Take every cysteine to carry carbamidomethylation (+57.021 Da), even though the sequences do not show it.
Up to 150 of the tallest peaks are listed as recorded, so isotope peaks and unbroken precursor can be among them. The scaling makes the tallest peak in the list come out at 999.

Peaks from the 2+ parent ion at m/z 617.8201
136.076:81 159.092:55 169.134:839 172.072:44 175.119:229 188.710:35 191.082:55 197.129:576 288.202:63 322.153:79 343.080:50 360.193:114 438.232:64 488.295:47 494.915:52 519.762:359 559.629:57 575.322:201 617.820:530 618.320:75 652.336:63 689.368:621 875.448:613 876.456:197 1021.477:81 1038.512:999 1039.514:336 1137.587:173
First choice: PVYWNSANKR, probability 99%
Chemical formula: C56H83N17O15 | Backbone bonds with an ion: 7 of 9 | Taxon: Homo sapiens | Neutral mass: 1233.626 Da | Residues whose order the peaks leave open: A7-K9
Peak labels:
  136.08 imm(Y)
  159.09 imm(W)
  169.13 a2
  175.12 y1
  197.13 b2
  360.19 b3
  438.23 y7²⁺
  488.30 y4
  519.76 y8²⁺
  575.32 y5
  617.82 precursor²⁺
  618.32 precursor²⁺ M+1
  689.37 y6
  875.45 y7
  876.46 y7 M+1
  1021.48 y8-NH3
  1038.51 y8
  1039.51 y8 M+1
  1137.59 y9

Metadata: Sample species: Homo sapiens. Ions fragmented via HCD.